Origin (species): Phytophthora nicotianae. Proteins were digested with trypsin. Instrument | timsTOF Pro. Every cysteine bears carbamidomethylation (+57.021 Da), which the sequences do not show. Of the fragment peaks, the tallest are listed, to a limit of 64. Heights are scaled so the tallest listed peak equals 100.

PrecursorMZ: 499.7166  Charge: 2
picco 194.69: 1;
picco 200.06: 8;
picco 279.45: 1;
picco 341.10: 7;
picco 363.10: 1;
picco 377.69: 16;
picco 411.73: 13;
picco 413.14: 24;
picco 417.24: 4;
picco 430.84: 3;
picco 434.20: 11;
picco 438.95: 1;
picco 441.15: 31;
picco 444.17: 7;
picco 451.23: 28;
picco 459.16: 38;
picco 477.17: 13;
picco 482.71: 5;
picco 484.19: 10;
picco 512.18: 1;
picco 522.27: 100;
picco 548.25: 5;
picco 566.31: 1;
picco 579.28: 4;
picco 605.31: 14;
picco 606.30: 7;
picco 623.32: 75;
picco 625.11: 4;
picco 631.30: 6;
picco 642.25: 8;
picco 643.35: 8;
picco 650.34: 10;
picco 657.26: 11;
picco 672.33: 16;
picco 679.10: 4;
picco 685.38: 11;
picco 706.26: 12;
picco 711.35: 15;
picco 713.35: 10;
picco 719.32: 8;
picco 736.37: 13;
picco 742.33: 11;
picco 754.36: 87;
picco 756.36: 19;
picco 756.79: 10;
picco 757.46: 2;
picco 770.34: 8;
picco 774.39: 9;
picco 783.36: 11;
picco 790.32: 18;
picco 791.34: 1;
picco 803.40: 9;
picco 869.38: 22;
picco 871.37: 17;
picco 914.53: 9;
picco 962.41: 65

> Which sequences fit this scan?
- EDMTAFER	high

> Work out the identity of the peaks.
377.69 y(6)++, 434.20 y(3)-NH3+, 451.23 y(3)+, 459.16 b(4)-H2O+, 477.17 b(4)+, 522.27 y(4)+, 605.31 y(5)-H2O+, 606.30 y(5)-NH3+, 623.32 y(5)+, 754.36 y(6)+, 869.38 y(7)+

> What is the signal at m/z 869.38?
The peak at m/z 869.38 comes from y(7)+, that is, the last 7 residues (DMTAFER), charge 1+.

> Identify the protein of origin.
26S proteasome non-ATPase regulatory subunit 8 A (AM587_10014919, A0A0W8C3J6), residues 76 to 83 (shared; other genes: 2).